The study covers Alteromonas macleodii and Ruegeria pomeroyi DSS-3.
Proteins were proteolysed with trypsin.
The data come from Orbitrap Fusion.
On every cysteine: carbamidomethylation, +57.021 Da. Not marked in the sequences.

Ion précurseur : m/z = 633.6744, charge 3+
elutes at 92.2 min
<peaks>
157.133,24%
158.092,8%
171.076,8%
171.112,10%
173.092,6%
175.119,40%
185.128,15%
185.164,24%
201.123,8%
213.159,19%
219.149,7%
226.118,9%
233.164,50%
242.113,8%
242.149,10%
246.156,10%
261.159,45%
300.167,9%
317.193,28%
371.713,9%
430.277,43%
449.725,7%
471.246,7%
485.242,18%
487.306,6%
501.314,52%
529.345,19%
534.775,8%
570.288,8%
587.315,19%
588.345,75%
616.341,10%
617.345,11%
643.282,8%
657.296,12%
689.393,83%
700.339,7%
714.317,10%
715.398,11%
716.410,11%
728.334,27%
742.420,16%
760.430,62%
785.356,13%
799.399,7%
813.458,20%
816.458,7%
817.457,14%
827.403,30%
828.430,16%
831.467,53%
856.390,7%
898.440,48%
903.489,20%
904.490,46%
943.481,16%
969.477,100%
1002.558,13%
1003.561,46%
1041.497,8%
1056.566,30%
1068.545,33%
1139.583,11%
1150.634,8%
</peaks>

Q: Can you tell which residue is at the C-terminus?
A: That is arginine (R).

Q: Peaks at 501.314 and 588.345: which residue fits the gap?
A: The gap equals 87.031 and corresponds to serine (S), which has a residue mass of 87.032.

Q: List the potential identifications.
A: ALYDGHAVAAVAATSALAAR
Confidence: 99%

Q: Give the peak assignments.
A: 175.119 y(1) | 246.156 y(2) | 317.193 y(3) | 430.277 y(4) | 501.314 y(5) | 588.345 y(6) | 689.393 y(7) | 760.430 y(8) | 831.467 y(9) | 185.128 b(2) | 657.296 b(6) | 728.334 b(7) | 827.403 b(8) | 898.440 b(9) | 449.725 b(9) 2+ | 969.477 b(10) | 485.242 b(10) 2+ | 1068.545 b(11) | 534.775 b(11) 2+ | 1139.583 b(12) | 158.092 y(1)-NH3 | 300.167 y(3)-NH3 | 742.420 y(8)-H2O | 371.713 y(8)-H2O 2+ | 813.458 y(9)-H2O | 157.133 a(2) | 700.339 a(7) | 171.112 int AV | 173.092 int AT | 242.149 int AVA

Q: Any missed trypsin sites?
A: Zero missed sites.

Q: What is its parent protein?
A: Xanthine dehydrogenase family protein, large subunit (SPOA0414, Q5LKG7, Ruegeria pomeroyi), residues 107 to 126.